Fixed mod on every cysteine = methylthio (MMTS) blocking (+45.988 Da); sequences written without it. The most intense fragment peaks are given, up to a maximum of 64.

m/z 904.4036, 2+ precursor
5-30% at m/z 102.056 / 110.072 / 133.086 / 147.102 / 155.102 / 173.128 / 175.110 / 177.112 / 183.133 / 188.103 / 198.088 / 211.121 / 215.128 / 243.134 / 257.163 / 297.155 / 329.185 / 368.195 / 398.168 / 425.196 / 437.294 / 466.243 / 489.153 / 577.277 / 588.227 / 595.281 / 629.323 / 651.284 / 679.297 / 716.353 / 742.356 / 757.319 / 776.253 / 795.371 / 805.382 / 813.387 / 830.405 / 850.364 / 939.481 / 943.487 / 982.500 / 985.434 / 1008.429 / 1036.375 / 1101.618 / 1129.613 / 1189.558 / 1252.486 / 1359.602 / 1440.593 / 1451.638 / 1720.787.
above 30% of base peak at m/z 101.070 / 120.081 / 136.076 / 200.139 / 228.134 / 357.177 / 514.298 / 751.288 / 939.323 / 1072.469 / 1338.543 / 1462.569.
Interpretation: NLEICDMLNSDPAQAK (confidence 0.99)
Formula: C73H122N20O27S3 | Monoisotopic mass: 1806.7950 Da
Matched peaks: immonium Q 101.070, immonium E 102.056, a2 200.139, b2 228.134, PAQ internal 297.155, a3 329.185, b3 357.177, PAQA internal 368.195, y5 514.298, y11++ 595.281, y6 629.323, y7 716.353, y8-NH3 813.387, y8 830.405, y9 943.487, y11 1189.558, y12 1338.543, y13 1451.638

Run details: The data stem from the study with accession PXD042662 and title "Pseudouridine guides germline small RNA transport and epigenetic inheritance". Organism of origin: Arabidopsis thaliana. The study asks whether pseudouridine marks inherited germline small RNAs in Arabidopsis and mouse. This proteomics part immunoprecipitates GFP-tagged NHP2, a cofactor of the pseudouridine synthase DKC1, from Arabidopsis plants and compares it with control immunoprecipitations from wild-type Col-0 plants to find interacting proteins such as Argonautes. Recorded for this sample: extract: anti-GFP immunoprecipitation. Peptides were generated by digestion with trypsin. Tandem mass spectra were obtained on Orbitrap Exploris 480.